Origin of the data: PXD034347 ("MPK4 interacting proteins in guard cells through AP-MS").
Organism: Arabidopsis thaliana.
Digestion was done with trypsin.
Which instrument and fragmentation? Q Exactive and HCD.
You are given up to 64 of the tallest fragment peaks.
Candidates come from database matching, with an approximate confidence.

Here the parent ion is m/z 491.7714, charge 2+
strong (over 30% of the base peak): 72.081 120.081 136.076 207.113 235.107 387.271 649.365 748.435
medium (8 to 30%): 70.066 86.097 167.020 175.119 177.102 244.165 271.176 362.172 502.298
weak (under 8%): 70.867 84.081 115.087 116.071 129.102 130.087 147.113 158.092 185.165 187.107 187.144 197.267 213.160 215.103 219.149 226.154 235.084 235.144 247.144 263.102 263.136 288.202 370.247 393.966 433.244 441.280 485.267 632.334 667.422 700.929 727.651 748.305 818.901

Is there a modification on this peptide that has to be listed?
No modification to report.

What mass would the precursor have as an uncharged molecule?
Take the m/z, subtract 1.00728, multiply what remains by 2, and you get 981.528 Da.

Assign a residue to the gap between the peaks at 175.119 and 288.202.
Taking the difference yields 113.083, in agreement with leucine or isoleucine (L/I), residue mass 113.084.

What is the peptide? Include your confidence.
  AYVFDVIR, probability 99%

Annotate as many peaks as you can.
72.081 (Imm-V); 86.097 (Imm-L/I); 120.081 (Imm-F); 136.076 (Imm-Y); 158.092 (y1-NH3); 175.119 (y1); 185.165 (int VI-CO); 187.107 (int DV-CO); 207.113 (a2); 213.160 (int VI); 215.103 (int DV); 219.149 (int VF-CO); 235.107 (b2); 235.144 (int YV-CO); 247.144 (int VF); 263.102 (int FD); 263.136 (int YV); 271.176 (y2-NH3); 288.202 (y2); 362.172 (int VFD); 370.247 (y3-NH3); 387.271 (y3); 485.267 (y4-NH3); 502.298 (y4); 632.334 (y5-NH3); 649.365 (y5); 748.435 (y6)